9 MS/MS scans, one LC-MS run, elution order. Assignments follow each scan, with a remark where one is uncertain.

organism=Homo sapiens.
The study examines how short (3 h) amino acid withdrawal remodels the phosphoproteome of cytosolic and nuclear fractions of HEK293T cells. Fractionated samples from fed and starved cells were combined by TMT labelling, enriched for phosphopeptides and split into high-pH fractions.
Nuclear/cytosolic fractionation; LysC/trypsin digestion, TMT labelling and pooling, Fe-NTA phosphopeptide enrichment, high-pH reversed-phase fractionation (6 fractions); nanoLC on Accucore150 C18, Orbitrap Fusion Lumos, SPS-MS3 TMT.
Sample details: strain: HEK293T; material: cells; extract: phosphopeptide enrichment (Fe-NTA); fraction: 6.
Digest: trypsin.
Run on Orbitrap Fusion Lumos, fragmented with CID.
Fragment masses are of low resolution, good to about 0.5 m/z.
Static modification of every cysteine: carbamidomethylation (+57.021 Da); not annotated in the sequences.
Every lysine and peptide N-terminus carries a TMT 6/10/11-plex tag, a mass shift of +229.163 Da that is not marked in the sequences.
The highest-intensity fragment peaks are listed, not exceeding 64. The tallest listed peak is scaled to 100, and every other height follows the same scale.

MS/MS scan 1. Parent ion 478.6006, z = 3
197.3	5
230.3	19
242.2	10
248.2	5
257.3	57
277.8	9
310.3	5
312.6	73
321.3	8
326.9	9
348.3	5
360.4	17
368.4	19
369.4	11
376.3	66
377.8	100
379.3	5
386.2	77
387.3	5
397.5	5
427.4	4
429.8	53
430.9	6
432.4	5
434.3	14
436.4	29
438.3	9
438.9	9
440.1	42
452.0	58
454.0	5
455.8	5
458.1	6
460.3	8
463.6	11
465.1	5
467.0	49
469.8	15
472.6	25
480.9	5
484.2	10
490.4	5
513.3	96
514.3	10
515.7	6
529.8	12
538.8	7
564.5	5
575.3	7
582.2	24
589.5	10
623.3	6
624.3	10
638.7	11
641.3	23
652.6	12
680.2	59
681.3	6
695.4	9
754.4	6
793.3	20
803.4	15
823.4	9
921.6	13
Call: SS(ph)PVLQHK (strong) or S(ph)SPVLQHK (very weak)
The fragments leave the site open.
Chemical formula: C55[13C]8H107N14[15N]2O19P
Mass error: -3.2 ppm
Fragment annotation (first sequence): 257.3 y2^2 | 321.3 y3^2 | 348.3 b5-98^2 | 376.3 y1 | 377.8 y4^2 | 386.2 b2-98 | 387.3 b2-98 isotope | 397.5 b5^2 | 427.4 y5^2 | 480.9 b7-98^2 | 484.2 b2 | 513.3 y2 | 514.3 y2 isotope | 529.8 b7^2 | 582.2 b4-98 | 623.3 y3-18 | 624.3 y3-17 | 641.3 y3 | 680.2 b4 | 681.3 b4 isotope | 695.4 b5-98 | 754.4 y4 | 793.3 b5 | 823.4 b6-98 | 921.6 b6

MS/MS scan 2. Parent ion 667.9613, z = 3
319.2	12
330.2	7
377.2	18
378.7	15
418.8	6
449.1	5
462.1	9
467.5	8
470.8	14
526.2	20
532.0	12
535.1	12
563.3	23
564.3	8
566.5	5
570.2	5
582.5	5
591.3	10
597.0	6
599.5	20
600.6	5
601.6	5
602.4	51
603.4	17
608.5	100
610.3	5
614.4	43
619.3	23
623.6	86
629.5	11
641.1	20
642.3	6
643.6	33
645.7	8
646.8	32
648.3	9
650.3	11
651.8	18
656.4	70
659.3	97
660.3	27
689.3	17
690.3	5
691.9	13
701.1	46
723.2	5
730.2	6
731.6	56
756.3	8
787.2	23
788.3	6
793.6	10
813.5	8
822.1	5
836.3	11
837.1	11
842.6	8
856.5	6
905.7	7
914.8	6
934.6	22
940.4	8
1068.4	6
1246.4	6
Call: FPQGPPSQM(ox)GS(ph)PM(ox)GSR (very strong)
Chemical formula: C78[13C]4H130N22[15N]O29PS2
Mass error: -3.4 ppm
Fragment annotation: 319.2 y3 | 377.2 b1 | 418.8 y8-98^2 | 449.1 y4-17 | 470.8 b7^2 | 532.0 y9^2 | 535.1 b8^2 | 563.3 y5 | 564.3 y5 isotope | 599.5 b9-18^2 | 602.4 b3 | 603.4 b3 isotope | 608.5 b9^2 | 623.6 y11^2 or y12-98^2 | 651.8 y13-98^2 | 659.3 b4 | 660.3 b4 isotope | 689.3 y7-98 | 690.3 y7-98 isotope | 691.9 y13-18^2 | 701.1 y13^2 | 730.2 y6 | 787.2 y7 | 788.3 y7 isotope | 793.6 b13-98^2 | 813.5 y15^2 | 822.1 b14-98^2 | 836.3 y8-98 or b6-17 | 842.6 b13^2 | 934.6 y8 | 940.4 b7 | 1068.4 b8 | 1246.4 y11

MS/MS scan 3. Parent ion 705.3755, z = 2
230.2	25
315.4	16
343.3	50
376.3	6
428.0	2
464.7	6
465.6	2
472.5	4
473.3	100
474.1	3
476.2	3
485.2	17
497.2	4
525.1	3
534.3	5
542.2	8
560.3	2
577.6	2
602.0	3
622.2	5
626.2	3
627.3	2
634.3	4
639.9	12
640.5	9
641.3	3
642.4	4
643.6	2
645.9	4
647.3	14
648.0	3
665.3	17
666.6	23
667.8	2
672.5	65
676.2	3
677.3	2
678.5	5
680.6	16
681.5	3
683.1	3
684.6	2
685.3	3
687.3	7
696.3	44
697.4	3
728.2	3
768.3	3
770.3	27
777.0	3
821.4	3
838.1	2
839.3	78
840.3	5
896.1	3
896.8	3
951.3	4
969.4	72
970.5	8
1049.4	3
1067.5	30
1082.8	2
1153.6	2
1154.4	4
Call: IPGGTDS(ph)PK (very strong)
Chemical formula: C53[13C]8H103N12[15N]2O21P
Mass error: -0.3 ppm
Fragment annotation: 315.4 a1 | 343.3 b1 | 376.3 y1 | 473.3 y2 | 474.1 y2 isotope | 485.2 y8-98^2 | 497.2 b3 | 534.3 y8^2 | 542.2 y3-98 | 622.2 y3-18 | 640.5 y3 | 641.3 y3 isotope | 696.3 precursor-18^2 | 770.3 b6 | 839.3 b7-98 | 840.3 b7-98 isotope | 969.4 y8-98 | 1049.4 y8-18 | 1067.5 y8

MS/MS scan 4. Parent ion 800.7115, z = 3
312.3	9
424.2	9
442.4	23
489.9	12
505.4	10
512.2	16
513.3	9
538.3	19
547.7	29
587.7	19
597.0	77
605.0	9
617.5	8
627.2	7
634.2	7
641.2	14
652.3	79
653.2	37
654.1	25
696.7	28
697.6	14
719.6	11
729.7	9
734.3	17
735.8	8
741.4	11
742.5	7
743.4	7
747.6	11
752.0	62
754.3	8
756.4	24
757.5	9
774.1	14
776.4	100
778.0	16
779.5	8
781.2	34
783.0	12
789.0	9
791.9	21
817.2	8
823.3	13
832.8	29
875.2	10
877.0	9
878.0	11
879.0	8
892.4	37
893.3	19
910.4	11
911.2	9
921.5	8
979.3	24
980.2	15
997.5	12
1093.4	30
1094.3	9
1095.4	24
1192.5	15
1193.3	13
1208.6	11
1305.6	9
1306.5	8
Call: SSTFPQTDVLSSS(ph)LEAEHR (moderate) or SSTFPQTDVLSS(ph)SLEAEHR (very weak)
The fragments leave the site open.
Fragment annotation (first sequence): 512.2 y4 | 587.7 b9-18^2 | 597.0 b9^2 | 605.0 y10^2 | 634.2 b4-18 | 641.2 y5 | 652.3 b4 | 653.2 b4 isotope | 696.7 b11^2 | 754.3 y6 | 823.3 y7-98 | 910.4 y8-98 | 921.5 y7 | 1093.4 b8 | 1094.3 b8 isotope | 1095.4 y9 | 1192.5 b9 | 1193.3 b9 isotope | 1208.6 y10 | 1305.6 b10 | 1306.5 b10 isotope

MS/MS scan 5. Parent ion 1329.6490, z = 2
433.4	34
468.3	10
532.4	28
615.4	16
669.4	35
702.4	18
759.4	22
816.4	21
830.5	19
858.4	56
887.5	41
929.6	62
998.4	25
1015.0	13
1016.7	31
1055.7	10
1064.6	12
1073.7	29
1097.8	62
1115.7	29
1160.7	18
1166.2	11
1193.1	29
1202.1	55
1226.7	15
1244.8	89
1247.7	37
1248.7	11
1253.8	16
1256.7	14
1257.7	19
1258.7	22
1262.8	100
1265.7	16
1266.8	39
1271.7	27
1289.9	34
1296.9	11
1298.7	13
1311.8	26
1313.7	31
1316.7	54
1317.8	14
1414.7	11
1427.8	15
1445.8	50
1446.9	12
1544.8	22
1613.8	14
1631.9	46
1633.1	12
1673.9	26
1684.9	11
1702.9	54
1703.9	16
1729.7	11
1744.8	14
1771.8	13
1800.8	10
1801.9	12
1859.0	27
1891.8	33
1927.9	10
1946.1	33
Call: HTFSGVASVES(ph)SSGEAFHVGK (weak) or HTFSGVASVESS(ph)SGEAFHVGK (very weak)
The fragments leave the site open.
Fragment annotation (first sequence): 433.4 y2 | 468.3 b2 | 532.4 y3 | 615.4 b3 | 669.4 y4 | 702.4 b4 | 759.4 b5 | 816.4 y5 or y14-98^2 | 830.5 a6 | 858.4 b6 | 887.5 y6 | 929.6 b7 | 1015.0 b18-98^2 | 1016.7 y7 or b8 | 1055.7 y8-18 | 1073.7 y8 | 1097.8 y20-98^2 or b9-18 | 1115.7 b9 | 1160.7 y9 | 1226.7 b10-18 | 1244.8 b10 | 1247.7 y10 | 1248.7 y10 isotope | 1313.7 b11-98 | 1316.7 y11-98 | 1317.8 y11-98 isotope | 1414.7 y11 | 1445.8 y12-98 | 1446.9 y12-98 isotope | 1544.8 b14-98 or y13-98 | 1631.9 y14-98 | 1633.1 y14-98 isotope | 1673.9 b15-98 | 1702.9 y15-98 | 1703.9 y15-98 isotope | 1729.7 y14 | 1744.8 b16-98 | 1771.8 b15 | 1800.8 y15 | 1801.9 y16-98 | 1859.0 y17-98 | 1946.1 y18-98

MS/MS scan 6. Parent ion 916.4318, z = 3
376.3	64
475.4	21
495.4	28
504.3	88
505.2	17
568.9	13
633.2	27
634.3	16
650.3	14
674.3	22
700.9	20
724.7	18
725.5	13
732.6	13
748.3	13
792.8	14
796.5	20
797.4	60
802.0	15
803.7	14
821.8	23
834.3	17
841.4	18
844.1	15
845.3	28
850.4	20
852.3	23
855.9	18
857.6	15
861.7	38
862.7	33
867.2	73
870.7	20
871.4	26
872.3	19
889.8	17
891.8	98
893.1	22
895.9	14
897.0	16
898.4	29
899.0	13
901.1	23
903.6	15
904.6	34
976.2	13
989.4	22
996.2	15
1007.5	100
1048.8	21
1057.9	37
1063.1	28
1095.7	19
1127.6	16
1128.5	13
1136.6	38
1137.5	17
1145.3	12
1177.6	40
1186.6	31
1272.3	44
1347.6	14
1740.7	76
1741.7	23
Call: SWTSS(ph)SSLSDTYEPNYGTVK (very weak) or SWTSSS(ph)SLSDTYEPNYGTVK (very weak) or SWTS(ph)SSSLSDTYEPNYGTVK (very weak) or SWTSSSS(ph)LSDTYEPNYGTVK (very weak)
The fragments leave the site open.
Fragment annotation (first sequence): 376.3 y1 | 475.4 y2 | 504.3 y7^2 | 568.9 y8^2 | 633.2 y4 | 650.3 y9^2 | 674.3 b10^2 | 700.9 y10^2 | 724.7 b11^2 | 792.8 y12-18^2 | 796.5 y5 | 797.4 b12-18^2 | 802.0 y12^2 | 821.8 b13-98^2 | 861.7 b13-18^2 | 870.7 b13^2 or b14-98^2 | 893.1 y14-18^2 | 989.4 y7-18 | 1007.5 y7 | 1057.9 b16^2 | 1136.6 y8 | 1177.6 b19-18^2 | 1186.6 b19^2 | 1347.6 b10 | 1740.7 b13 | 1741.7 b13 isotope

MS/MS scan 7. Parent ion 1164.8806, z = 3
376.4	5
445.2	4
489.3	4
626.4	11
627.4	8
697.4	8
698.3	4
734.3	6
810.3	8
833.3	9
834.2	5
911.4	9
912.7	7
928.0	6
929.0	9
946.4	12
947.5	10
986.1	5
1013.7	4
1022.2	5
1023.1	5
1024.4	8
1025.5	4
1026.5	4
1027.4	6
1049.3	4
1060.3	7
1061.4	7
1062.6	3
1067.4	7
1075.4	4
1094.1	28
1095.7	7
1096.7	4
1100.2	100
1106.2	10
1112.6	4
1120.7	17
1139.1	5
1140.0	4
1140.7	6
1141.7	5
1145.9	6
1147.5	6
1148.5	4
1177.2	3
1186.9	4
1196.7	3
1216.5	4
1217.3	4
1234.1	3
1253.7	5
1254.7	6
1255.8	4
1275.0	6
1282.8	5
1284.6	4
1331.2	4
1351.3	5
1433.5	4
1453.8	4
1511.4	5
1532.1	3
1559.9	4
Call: SQASMVINS(ph)DT(ph)DDEEEVSAALTLAHLK (moderate) or SQAS(ph)MVINS(ph)DTDDEEEVSAALTLAHLK (very weak)
The fragments leave the site open.
Fragment annotation (first sequence): 376.4 y1 | 445.2 b2 | 489.3 y2 | 626.4 y3 | 697.4 y4 | 698.3 y4 isotope | 734.3 b5 | 810.3 y5 | 833.3 b6 | 834.2 b6 isotope | 911.4 y6 | 928.0 y15^2 | 946.4 b7 | 1024.4 y7 | 1025.5 y7 isotope | 1060.3 b8 | 1095.7 y8 | 1096.7 y8 isotope | 1120.7 b17^2 | 1253.7 y10 | 1453.8 b25-98^2

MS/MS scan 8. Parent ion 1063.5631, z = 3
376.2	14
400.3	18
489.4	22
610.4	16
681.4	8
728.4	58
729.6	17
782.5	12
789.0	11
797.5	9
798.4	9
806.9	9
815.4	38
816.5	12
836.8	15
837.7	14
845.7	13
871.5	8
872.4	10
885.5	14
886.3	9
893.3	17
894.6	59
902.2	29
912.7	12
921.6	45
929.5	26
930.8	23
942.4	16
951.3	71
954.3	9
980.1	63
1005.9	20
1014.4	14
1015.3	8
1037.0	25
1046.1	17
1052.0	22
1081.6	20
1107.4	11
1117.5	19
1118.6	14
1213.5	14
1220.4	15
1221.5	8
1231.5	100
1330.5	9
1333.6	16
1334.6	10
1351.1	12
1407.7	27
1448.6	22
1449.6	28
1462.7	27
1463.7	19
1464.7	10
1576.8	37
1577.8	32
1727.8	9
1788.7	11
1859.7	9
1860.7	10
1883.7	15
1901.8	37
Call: LPS(ph)QENELLENPSVVLSTNSPAALK (very strong)
Chemical formula: C131[13C]8H233N32[15N]2O48P
Mass error: -3.4 ppm
Fragment annotation: 376.2 y1 | 489.4 y2 | 728.4 y5 | 729.6 y5 isotope | 797.5 y6-18 | 806.9 y14^2 | 815.4 y6 | 816.5 y6 isotope | 921.6 b14-18^2 | 929.5 y7 | 930.8 b14^2 or b15-98^2 | 980.1 b15^2 | 1037.0 b16^2 | 1081.6 b18-98^2 | 1107.4 b7 | 1117.5 y9 | 1118.6 y9 isotope | 1220.4 b8 | 1221.5 b8 isotope | 1231.5 b20^2 | 1333.6 b9 | 1334.6 b9 isotope | 1351.1 b23^2 | 1407.7 b24^2 | 1462.7 b10 | 1463.7 b10 isotope | 1576.8 b11 | 1577.8 b11 isotope | 1859.7 b14 | 1860.7 b14 isotope

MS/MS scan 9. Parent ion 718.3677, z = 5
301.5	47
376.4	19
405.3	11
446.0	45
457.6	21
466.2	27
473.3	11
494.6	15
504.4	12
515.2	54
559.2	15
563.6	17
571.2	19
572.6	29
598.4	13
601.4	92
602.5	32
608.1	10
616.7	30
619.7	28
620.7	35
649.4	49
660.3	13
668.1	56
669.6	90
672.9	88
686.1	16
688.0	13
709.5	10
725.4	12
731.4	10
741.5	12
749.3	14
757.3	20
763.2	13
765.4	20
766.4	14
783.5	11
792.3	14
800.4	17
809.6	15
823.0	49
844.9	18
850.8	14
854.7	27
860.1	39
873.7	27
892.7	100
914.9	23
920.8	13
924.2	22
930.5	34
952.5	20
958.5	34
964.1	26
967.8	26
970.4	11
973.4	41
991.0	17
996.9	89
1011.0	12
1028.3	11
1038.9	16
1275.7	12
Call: TVLS(ph)LFDEEEDKMEDQNIIQAPQK (moderate) or T(ph)VLSLFDEEEDKMEDQNIIQAPQK (very weak)
The fragments leave the site open.
Fragment annotation (first sequence): 301.5 y3^2 | 376.4 y1 | 504.4 y2 | 571.2 y8^2 | 601.4 y3 | 602.5 y3 isotope | 668.1 y13^3 | 725.4 b5-98 | 749.3 y15^3 | 783.5 y5-17 | 792.3 y16^3 | 800.4 y5 | 873.7 y18^3 | 924.2 b12-98^2 | 952.5 b6-18 | 970.4 b6 | 973.4 b12^2 | 1038.9 b13^2